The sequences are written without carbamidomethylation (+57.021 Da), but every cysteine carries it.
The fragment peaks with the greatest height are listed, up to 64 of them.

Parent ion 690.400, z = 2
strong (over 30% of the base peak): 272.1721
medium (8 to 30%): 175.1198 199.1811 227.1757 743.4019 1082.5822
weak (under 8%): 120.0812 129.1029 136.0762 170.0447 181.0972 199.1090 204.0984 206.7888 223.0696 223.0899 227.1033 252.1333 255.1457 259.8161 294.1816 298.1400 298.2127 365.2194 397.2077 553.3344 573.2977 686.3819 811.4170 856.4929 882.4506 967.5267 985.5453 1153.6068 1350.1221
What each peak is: 175.1198 is y1 | 272.1721 is y2 | 573.2977 is y5 | 686.3819 is y6 | 743.4019 is y7 | 856.4929 is y8 | 985.5453 is y9 | 1082.5822 is y10 | 1153.6068 is y11 | 227.1757 is b2 | 298.2127 is b3 | 255.1457 is y2-NH3 | 967.5267 is y9-H2O | 199.1811 is a2 | 199.1090 is internal PT(+27.99)-CO | 227.1033 is internal PT(+27.99) | 298.1400 is internal APT(+27.99) | 397.2077 is internal PT(+27.99)IG
Leading candidate: LLAPT(+27.99)IGISVDPR
How sure: 0.90
Other possibilities: nothing close
Chemical formula: C62H106N16O19 | Intensity explained: 83% | Backbone bonds with an ion: 9 of 12 | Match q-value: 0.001 | Protein: 60S ribosomal protein L13 (SMACR_12601, A0A8S8ZXY5) | Position in protein: 88-100 | Taxon: Sordaria macrospora

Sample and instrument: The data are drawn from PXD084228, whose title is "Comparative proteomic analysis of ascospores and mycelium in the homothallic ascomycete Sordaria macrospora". Biological source: Sordaria macrospora. Conditions of this sample: genotype: wild type; medium: SWG medium. Protein digestion was performed with trypsin. Instrument used: Q Exactive HF. Fragmentation used: HCD.